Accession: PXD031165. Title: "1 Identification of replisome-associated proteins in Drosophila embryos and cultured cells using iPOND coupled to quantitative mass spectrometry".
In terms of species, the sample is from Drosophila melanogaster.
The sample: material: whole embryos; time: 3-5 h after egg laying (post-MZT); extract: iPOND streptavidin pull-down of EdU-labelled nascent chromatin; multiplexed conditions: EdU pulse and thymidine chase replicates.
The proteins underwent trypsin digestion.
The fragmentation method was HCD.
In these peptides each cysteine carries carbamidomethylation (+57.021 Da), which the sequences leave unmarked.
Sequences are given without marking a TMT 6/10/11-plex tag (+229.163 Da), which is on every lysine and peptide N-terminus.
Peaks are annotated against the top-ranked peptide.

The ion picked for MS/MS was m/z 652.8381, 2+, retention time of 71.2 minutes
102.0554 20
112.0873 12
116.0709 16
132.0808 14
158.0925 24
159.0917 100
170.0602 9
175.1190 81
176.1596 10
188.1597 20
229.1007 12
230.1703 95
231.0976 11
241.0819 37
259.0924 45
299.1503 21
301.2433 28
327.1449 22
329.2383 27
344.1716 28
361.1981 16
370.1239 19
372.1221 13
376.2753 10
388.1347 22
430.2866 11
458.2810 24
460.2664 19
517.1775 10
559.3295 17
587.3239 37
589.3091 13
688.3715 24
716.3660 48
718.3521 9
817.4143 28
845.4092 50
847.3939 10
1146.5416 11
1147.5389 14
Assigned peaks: immonium E = 102.0554; immonium R-NH3 = 112.0873; y1-NH3 = 158.0925; immonium W = 159.0917; y1 = 175.1190; tag ion = 230.1703; int. EE-CO = 231.0976; int. EE-H2O = 241.0819; int. EE = 259.0924; a1 = 301.2433; b1 = 329.2383; y2-NH3 = 344.1716; y2 = 361.1981; int. EEE-H2O = 370.1239; int. EEE = 388.1347; a2 = 430.2866; b2 = 458.2810; y3 = 460.2664; int. EEEE = 517.1775; a3 = 559.3295; b3 = 587.3239; y4 = 589.3091; a4 = 688.3715; b4 = 716.3660; y5 = 718.3521; a5 = 817.4143; b5 = 845.4092; y6 = 847.3939
Peptide: VEEEEVWR [very high]
Chemical formula: C55[13C]4H90N13[15N]O19
Error: +0.4 ppm
Intensity explained: 83%
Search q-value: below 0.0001